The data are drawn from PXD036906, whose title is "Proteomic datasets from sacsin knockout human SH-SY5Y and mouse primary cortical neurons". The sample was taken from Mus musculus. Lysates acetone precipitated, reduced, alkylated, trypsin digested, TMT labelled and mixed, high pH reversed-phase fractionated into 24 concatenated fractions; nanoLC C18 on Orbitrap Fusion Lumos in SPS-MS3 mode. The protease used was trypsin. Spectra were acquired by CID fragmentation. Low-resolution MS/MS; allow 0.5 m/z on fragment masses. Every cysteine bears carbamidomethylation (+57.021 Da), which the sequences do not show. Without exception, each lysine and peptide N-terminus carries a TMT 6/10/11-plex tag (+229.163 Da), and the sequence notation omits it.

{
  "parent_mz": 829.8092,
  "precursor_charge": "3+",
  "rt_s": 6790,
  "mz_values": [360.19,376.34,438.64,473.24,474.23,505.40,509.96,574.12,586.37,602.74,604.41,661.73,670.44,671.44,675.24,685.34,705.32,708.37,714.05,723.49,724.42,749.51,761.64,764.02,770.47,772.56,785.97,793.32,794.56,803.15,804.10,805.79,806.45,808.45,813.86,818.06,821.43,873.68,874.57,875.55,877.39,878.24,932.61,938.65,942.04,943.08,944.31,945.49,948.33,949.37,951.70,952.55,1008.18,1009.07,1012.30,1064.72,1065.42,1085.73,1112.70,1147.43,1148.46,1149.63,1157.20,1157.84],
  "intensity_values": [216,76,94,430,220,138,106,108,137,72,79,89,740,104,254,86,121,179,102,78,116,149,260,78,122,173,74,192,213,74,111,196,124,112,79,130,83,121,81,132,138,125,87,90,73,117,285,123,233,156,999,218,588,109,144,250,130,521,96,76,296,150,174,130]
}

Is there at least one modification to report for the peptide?
No, there is none to report.

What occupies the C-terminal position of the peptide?
The residue is arginine (R).

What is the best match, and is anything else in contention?
QITITGTPANISLAQYLINAR
Reliability: 99%

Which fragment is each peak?
360.19 (y3) | 473.24 (y4) | 586.37 (y5) | 670.44 (b11^2) | 685.34 (b4) | 714.05 (b12^2) | 749.51 (y6) | 770.47 (b13^2) | 772.56 (y14^2) | 805.79 (b14^2) | 813.86 (y15-H2O^2) | 877.39 (y7) | 944.31 (b7) | 945.49 (b7 iso1) | 948.33 (y8) | 949.37 (y8 iso1) | 951.70 (b16^2) | 1008.18 (b17^2) | 1064.72 (b18^2) | 1065.42 (y20^2) | 1112.70 (b9 or b19-H2O^2) | 1148.46 (y10) | 1149.63 (y10 iso1) | 1157.20 (b20^2)